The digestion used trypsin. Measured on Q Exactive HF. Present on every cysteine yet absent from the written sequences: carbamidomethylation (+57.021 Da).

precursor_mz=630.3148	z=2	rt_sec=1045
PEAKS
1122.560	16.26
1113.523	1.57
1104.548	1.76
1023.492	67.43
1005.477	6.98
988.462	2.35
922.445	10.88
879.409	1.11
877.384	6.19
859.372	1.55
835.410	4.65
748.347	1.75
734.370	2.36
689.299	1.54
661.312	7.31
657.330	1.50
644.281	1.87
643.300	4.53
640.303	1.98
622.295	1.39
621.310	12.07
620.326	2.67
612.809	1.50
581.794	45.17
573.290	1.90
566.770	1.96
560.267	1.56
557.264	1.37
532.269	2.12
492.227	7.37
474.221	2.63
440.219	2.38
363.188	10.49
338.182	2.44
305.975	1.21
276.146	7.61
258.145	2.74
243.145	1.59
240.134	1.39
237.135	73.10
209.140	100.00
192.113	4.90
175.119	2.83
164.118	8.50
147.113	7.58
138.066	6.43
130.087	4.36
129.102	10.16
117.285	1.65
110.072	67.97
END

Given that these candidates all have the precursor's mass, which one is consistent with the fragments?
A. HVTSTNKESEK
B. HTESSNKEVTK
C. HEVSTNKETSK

(A)

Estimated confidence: confident, 99%
Matched peaks:
m/z 209.140: a2
m/z 237.135: b2
m/z 110.072: imm H
m/z 1023.492: y9
m/z 1122.560: y10
m/z 621.310: p-H2O++
m/z 922.445: y8
m/z 363.188: y3
m/z 129.102: y1-H2O
m/z 147.113: y1
m/z 492.227: y4
m/z 1005.477: y9-H2O
m/z 835.410: y7
m/z 130.087: y1-NH3
m/z 258.145: y2-H2O
m/z 620.326: y5
m/z 474.221: y4-H2O
m/z 338.182: b3
m/z 440.219: b8-H2O++
m/z 734.370: y6
m/z 640.303: b6
m/z 1104.548: y10-H2O
m/z 243.145: internal-NK
m/z 1113.523: b10
m/z 622.295: b6-H2O
m/z 557.264: b10++